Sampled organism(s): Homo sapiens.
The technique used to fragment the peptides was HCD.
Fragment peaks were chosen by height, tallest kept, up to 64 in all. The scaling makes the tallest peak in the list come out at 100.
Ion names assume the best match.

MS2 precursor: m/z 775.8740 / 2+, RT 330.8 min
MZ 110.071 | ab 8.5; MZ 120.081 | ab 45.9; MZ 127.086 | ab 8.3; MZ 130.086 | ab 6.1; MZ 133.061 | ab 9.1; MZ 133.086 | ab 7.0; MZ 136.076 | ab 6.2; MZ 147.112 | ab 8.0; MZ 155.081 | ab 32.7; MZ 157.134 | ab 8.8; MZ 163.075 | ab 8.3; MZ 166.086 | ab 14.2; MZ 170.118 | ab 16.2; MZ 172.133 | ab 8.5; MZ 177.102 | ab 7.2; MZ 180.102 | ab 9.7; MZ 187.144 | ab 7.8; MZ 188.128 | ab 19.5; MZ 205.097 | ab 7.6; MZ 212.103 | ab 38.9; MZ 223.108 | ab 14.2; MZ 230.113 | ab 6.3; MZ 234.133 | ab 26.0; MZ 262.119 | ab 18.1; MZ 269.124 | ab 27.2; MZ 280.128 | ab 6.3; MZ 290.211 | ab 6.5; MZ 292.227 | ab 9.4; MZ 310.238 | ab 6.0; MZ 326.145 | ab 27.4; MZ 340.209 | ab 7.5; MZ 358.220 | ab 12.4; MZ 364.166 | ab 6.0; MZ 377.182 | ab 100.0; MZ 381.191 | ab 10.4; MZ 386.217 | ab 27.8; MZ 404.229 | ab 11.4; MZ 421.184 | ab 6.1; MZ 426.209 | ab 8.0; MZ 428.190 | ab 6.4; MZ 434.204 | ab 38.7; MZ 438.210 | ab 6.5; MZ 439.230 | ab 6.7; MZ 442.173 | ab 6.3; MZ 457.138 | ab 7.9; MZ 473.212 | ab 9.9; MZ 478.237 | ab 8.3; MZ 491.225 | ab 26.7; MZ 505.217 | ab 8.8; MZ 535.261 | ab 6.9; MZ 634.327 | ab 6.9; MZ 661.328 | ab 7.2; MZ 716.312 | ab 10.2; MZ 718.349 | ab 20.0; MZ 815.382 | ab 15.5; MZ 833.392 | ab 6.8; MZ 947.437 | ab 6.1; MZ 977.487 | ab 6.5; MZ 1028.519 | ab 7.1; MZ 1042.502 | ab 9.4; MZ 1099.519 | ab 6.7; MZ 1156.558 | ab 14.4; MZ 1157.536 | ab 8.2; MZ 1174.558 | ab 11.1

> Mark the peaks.
| m/z | ion |
|---|---|
| 377.18 | y4 |
| 120.08 | immonium F |
| 212.10 | int. GGP |
| 434.20 | y5 |
| 155.08 | int. GP |
| 269.12 | int. GGPG |
| 491.23 | y6 |
| 718.35 | y9 |
| 262.12 | b3 |
| 815.38 | b10-H2O |
| 1156.56 | b15-H2O |
| 166.09 | y1 |
| 223.11 | y2 |
| 1174.56 | b15 |
| 716.31 | b9-H2O |
| 1042.50 | b13-H2O |
| 505.22 | b6-H2O |
| 127.09 | int. GP-CO |
| 205.10 | b2 |
| 661.33 | y8 |
| 177.10 | a2 |
| 1028.52 | y13 |
| 833.39 | b10 |
| 1099.52 | b14-H2O |
| 280.13 | y3 |
| 947.44 | b12 |

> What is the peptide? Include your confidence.
FGGFGGPGGVGGLGGPGGF
Estimated probability: 99%

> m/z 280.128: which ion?
Identity of m/z 280.128: y3 - the last 3 residues (GGF), charge 1+.

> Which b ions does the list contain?
b2, b3, b10, b12 and b15.